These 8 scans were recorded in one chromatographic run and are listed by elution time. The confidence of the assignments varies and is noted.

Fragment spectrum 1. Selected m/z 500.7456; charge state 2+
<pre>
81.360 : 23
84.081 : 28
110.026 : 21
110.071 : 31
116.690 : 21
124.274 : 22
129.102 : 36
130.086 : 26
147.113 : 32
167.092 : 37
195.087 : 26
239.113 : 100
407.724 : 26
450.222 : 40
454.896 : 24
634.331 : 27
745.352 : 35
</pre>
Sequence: THQAEWTK [90%]
Molecular formula: C44H65N13O14; Share of listed intensity explained: 64%; Bond coverage: 4 of 7; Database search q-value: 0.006; From protein: Stage V sporulation germinant protein (BATR1942_09975, A0ABM5LYZ0); Residues: 100-107; Residues the ladder does not order: A4-T7
Peak annotations:
immonium K-NH3	84.08
immonium H	110.07
y1-H2O	129.10
y1-NH3	130.09
y1	147.11
b2	239.11
y7++	450.22
y5	634.33
y6-NH3	745.35

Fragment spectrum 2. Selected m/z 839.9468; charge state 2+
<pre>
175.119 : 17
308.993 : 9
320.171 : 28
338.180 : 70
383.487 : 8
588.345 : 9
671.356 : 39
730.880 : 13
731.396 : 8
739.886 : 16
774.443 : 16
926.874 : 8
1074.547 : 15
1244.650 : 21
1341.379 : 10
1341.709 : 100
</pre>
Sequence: no peptide assigned

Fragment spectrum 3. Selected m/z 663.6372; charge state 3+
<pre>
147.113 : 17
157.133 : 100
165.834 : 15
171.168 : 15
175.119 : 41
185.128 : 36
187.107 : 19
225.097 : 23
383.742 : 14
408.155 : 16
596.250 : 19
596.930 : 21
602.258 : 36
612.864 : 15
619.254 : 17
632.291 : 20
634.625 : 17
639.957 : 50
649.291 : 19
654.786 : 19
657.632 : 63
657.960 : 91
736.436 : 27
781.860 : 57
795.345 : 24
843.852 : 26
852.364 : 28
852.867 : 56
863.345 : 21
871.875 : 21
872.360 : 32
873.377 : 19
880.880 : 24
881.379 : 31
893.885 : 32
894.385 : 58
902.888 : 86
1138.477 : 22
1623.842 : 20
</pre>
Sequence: no peptide assigned

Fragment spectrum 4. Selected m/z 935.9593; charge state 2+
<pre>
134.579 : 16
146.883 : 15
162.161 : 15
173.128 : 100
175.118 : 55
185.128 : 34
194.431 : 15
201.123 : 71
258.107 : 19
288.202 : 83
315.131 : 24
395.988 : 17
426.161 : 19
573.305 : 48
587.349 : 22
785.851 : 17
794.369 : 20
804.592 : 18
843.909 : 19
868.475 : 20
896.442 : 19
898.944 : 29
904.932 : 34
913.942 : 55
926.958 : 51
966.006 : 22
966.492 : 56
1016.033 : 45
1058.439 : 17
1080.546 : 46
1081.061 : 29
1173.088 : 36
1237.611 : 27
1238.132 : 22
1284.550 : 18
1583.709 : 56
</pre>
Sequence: unassigned

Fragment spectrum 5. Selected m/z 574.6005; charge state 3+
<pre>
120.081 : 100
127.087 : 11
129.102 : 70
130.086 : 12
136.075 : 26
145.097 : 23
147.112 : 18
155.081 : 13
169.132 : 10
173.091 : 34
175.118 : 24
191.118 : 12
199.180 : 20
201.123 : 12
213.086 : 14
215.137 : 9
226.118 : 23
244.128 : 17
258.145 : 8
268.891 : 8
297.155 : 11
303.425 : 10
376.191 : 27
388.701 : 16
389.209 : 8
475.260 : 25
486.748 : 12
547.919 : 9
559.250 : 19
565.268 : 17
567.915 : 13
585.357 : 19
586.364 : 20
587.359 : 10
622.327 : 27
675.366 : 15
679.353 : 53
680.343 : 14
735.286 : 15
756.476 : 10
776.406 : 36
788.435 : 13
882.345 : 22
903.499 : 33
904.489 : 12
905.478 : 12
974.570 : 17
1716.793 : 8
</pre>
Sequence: unknown

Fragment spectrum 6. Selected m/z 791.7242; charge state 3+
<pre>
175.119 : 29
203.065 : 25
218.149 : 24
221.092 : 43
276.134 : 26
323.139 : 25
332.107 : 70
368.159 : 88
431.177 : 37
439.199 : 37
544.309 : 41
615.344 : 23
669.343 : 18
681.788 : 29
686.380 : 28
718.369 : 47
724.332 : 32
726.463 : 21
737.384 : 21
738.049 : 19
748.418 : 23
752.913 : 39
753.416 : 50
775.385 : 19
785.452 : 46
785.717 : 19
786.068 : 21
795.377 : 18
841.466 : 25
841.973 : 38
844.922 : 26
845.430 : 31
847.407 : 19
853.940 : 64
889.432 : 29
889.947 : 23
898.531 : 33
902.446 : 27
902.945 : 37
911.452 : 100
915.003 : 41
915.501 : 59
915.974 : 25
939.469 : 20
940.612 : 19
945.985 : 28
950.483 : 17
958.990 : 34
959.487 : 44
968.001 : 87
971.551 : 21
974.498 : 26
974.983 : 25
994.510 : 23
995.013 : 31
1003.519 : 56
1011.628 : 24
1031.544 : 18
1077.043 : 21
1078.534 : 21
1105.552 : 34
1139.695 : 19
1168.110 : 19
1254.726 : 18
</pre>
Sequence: none found
Seems to contain ions of: SDEVLFSVNQNGAATIVLNRPK (3+, m/z 791.42): b2 203.07, b3 332.11, b4 431.18, y6 726.46, y9 1011.63, y11 1139.70

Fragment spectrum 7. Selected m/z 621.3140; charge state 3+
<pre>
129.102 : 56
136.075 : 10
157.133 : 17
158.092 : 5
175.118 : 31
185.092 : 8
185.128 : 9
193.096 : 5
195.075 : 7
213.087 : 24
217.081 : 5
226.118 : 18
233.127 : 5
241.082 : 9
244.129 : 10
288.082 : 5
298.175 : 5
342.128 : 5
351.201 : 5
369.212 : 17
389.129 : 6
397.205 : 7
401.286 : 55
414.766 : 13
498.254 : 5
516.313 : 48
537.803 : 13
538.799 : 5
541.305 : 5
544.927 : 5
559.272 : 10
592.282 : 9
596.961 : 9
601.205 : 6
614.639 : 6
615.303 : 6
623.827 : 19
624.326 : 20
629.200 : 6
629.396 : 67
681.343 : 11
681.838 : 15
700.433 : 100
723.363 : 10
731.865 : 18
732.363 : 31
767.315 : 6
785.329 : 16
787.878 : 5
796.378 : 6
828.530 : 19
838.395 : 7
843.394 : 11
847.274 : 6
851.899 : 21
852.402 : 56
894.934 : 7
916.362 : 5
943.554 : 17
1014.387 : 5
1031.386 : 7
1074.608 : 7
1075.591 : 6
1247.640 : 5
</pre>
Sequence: none found

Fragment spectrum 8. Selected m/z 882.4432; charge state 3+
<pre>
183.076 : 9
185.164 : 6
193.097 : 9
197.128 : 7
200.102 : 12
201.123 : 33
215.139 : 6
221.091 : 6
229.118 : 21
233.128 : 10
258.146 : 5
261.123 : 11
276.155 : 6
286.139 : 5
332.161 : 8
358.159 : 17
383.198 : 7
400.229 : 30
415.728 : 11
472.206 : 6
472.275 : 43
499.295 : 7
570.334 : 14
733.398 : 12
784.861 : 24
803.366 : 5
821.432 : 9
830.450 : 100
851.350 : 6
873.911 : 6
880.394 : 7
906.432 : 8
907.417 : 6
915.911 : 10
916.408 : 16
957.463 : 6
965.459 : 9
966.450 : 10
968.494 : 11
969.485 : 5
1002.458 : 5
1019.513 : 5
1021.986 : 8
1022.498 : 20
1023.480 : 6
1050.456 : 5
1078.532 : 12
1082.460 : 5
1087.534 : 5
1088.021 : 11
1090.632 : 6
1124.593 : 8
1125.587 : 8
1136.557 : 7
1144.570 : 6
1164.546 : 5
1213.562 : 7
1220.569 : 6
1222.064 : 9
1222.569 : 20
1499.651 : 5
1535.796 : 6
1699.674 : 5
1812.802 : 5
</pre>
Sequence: no confident match

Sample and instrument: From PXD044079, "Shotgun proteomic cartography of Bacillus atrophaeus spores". Biological source: Bacillus atrophaeus ATCC 9372. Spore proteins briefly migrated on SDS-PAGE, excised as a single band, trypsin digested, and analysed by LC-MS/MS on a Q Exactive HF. Conditions of this sample: strain: ATCC 9372; material: spores; extract: SDS-PAGE single band, trypsin digest. Digest: trypsin. Recorded on Q Exactive HF.